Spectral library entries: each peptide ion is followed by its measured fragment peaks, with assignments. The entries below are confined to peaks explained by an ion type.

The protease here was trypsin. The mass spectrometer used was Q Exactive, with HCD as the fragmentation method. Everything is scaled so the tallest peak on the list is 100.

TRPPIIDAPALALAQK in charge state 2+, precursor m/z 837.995
129.101 | 44 (y1-H2O);
130.085 | 26 (y1-NH3);
147.112 | 53 (y1);
157.132 | 7 (int(AL-CO));
169.095 | 8 (int(AP));
185.127 | 19 (int(AL));
200.102 | 25 (int(AQ));
240.131 | 24 (int(APA));
241.128 | 69 (b2-NH3);
257.159 | 50 (y2-H2O);
258.145 | 64 (y2-NH3);
275.169 | 55 (y2);
282.179 | 10 (int(PAL));
313.184 | 7 (int(LAQ));
329.178 | 7 (y3-NH3);
346.206 | 87 (y3);
353.215 | 13 (int(APAL));
421.276 | 7 (int(PPII));
432.748 | 12 (b8 2+);
459.290 | 46 (y4);
481.274 | 26 (b9 2+);
516.792 | 55 (b10 2+);
530.325 | 34 (y5);
537.336 | 9 (int(PALALA));
564.327 | 11 (b11-H2O 2+);
565.338 | 17 (b5);
573.334 | 72 (b11 2+);
599.843 | 6 (b12-H2O 2+);
600.350 | 7 (b12-H2O 2+ M+1);
608.851 | 100 (b12 2+);
643.407 | 12 (y6);
665.394 | 21 (b13 2+);
678.426 | 14 (b6);
700.908 | 12 (b14 2+);
709.419 | 27 (y14 2+);
793.452 | 93 (b7);
811.504 | 15 (y8);
828.991 | 8 (parent-H2O 2+);
829.478 | 37 (parent-NH3 2+);
864.487 | 51 (b8);
882.536 | 36 (y9);
1032.578 | 49 (b10);
1117.660 | 13 (a11);
1145.664 | 38 (b11);
1216.696 | 92 (b12);
1301.782 | 29 (a13);
1329.780 | 55 (b13);
1372.828 | 32 (a14);
1400.822 | 74 (b14);
1417.831 | 36 (y14);
1528.880 | 19 (b15);
1529.880 | 24 (b15 M+1)
Assignment confidence: very high

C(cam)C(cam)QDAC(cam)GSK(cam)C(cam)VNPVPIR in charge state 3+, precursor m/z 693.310
175.119 | 29 (y1);
244.093 | 8 (int(QD));
293.072 | 9 (a2);
321.069 | 41 (b2);
368.229 | 15 (y3-NH3);
385.256 | 75 (y3);
449.127 | 13 (b3);
547.132 | 7 (b4-NH3);
564.154 | 12 (b4);
570.323 | 7 (y9 2+);
581.376 | 100 (y5);
642.349 | 16 (y11 2+);
642.717 | 7 (b10 2+);
695.418 | 62 (y6);
722.356 | 23 (y12 2+);
757.881 | 26 (y13 2+);
794.485 | 26 (y7);
815.398 | 17 (y14 2+);
815.896 | 18 (y14 2+ M+1);
870.421 | 14 (y15-H2O 2+);
870.914 | 29 (y15-NH3 2+);
879.419 | 21 (y15 2+);
954.517 | 32 (y8);
1283.692 | 13 (y11)
Assignment confidence: high

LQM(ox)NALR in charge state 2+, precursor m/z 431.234
84.045 | 5 (Imm-Q-NH3);
86.097 | 100 (Imm-L/I);
101.071 | 4 (Imm-Q);
158.092 | 1 (y1-NH3);
175.118 | 21 (y1);
214.155 | 2 (a2);
225.123 | 10 (b2-NH3);
242.149 | 17 (b2);
271.176 | 1 (y2-NH3);
288.202 | 7 (y2);
310.660 | 2 (y5 2+);
342.214 | 1 (y3-NH3);
359.239 | 7 (y3);
374.691 | 8 (y6 2+);
399.233 | 1 (parent-CH4SO 2+);
456.256 | 3 (y4-NH3);
473.282 | 20 (y4);
556.319 | 39 (y5-CH4SO);
603.289 | 2 (y5-NH3);
620.316 | 28 (y5);
684.376 | 7 (y6-CH4SO);
731.345 | 4 (y6-NH3);
748.374 | 6 (y6)
Assignment confidence: very high